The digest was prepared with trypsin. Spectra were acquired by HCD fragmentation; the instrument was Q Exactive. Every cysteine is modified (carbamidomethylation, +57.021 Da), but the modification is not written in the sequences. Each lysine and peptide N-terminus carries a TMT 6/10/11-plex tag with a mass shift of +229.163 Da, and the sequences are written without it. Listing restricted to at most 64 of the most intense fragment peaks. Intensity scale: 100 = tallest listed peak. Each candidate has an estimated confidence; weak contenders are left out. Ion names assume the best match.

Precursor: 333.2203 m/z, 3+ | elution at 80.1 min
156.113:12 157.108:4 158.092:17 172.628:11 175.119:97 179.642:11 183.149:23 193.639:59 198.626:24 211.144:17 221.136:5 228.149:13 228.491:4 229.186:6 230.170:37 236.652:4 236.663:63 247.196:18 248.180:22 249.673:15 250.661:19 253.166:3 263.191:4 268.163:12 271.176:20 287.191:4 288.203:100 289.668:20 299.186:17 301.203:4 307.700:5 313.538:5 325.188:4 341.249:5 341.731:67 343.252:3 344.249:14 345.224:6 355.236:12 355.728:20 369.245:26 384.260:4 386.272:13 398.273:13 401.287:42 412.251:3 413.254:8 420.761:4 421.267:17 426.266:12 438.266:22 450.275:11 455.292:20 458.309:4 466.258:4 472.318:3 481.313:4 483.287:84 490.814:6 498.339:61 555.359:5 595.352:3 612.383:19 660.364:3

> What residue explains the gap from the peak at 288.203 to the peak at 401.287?
Spacing 113.084 -> leucine or isoleucine (L/I), residue mass 113.084.

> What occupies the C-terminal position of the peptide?
That is arginine (R).

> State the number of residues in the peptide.
The peptide has 7 residues.

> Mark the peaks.
y1 = 175.119; y2 = 288.203; y3 = 401.287; y4 = 458.309; y5 = 555.359; y6 = 612.383; b1 = 386.272; b1²⁺ = 193.639; b4²⁺ = 299.186; b5²⁺ = 355.728; y1-H2O = 157.108; y1-NH3 = 158.092; y2-NH3 = 271.176; y3-NH3 = 384.260; y6-NH3 = 595.352; b2-NH3 = 426.266; internal PGL = 268.163; internal GPGL = 325.188; cleaved tag = 230.170

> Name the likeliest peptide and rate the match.
* RGPGLLR: probable

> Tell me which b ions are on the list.
b1, b4 and b5.

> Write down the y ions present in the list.
y1, y2, y3, y4, y5 and y6.

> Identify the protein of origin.
Isoform 5 of Leukocyte-specific transcript 1 protein (LST1, O00453-5), residues 37 to 43.